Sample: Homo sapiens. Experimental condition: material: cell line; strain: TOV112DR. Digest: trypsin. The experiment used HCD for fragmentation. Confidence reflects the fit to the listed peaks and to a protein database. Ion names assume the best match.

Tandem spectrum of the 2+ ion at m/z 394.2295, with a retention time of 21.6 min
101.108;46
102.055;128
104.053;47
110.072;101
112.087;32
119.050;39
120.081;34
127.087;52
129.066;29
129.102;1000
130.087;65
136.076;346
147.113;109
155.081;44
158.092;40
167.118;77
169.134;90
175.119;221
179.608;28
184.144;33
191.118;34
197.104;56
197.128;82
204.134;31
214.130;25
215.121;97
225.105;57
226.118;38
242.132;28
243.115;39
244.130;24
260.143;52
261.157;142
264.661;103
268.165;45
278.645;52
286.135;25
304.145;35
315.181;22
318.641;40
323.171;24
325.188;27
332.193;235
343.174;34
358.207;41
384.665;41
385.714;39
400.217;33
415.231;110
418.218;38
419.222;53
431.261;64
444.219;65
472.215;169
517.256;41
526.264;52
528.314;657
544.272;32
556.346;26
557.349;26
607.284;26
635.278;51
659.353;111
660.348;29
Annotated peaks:
  101.108 a_1
  104.053 Imm-M
  129.102 y_1-H2O
  130.087 y_1-NH3
  147.113 y_1
  204.134 y_2
  242.132 b_2-H2O
  243.115 b_2-NH3
  244.130 y_3-NH3
  260.143 b_2
  261.157 y_3
  264.661 y_6++
  268.165 int. PVA
  325.188 int. PVAG
  332.193 y_4
  385.714 precursor-NH3++
  431.261 y_5
  528.314 y_6
  659.353 y_7
Putative peptide: KMPVAGGK
Chance of being right: 0.99
Calculated monoisotopic mass: 786.4422 Da; Error: +2.9 ppm; Matched intensity: 51%; Cleavages seen: 7 of 7; From protein: Poly [ADP-ribose] polymerase 2 (PARP2, Q9UGN5); Position in protein: 49-56; Taxon: Homo sapiens; Order not fixed by the main ion series: none